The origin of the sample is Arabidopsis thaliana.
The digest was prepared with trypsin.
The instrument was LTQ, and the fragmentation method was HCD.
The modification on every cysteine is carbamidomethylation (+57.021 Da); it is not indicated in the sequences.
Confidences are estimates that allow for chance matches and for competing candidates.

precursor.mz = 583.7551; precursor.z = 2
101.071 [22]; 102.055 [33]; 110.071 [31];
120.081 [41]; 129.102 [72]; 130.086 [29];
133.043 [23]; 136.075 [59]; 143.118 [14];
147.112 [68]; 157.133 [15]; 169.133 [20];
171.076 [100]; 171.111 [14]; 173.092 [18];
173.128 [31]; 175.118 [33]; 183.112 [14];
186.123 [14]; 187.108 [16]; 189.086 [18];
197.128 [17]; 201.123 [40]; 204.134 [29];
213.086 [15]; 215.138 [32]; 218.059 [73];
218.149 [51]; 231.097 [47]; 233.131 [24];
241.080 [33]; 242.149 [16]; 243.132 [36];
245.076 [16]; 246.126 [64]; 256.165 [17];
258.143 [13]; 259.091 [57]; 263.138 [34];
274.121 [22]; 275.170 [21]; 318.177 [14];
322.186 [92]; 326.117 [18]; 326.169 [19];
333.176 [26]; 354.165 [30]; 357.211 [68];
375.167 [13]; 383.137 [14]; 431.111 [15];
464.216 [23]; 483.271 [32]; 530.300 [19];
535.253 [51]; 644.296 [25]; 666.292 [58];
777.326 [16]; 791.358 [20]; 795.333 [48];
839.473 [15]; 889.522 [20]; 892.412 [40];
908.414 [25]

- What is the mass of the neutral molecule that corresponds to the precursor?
  With 1.00728 as the proton mass, (m/z − 1.00728) × 2 = 1165.496 Da.

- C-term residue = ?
  K (lysine).

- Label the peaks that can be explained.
  102.055 = a1; 129.102 = y1-18; 130.086 = y1-17; 147.112 = y1; 201.123 = y2-17; 218.149 = y2; 231.097 = a2; 241.080 = b2-18; 259.091 = b2; 333.176 = y3; 354.165 = b3-18; 464.216 = y4; 535.253 = y5; 666.292 = y6; 777.326 = y7-18; 795.333 = y7; 908.414 = y8

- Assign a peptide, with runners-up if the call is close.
  EEIEMAMDAK (confidence 99%)

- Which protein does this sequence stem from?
  Embryogenesis-like protein (EML, Q9M9H3), residues 110 to 119; number of other genes with the same peptide: 1.

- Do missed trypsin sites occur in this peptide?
  The peptide contains none.

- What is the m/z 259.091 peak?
  The peak at m/z 259.091 comes from b2, that is, the first 2 residues (EE), charge 1+.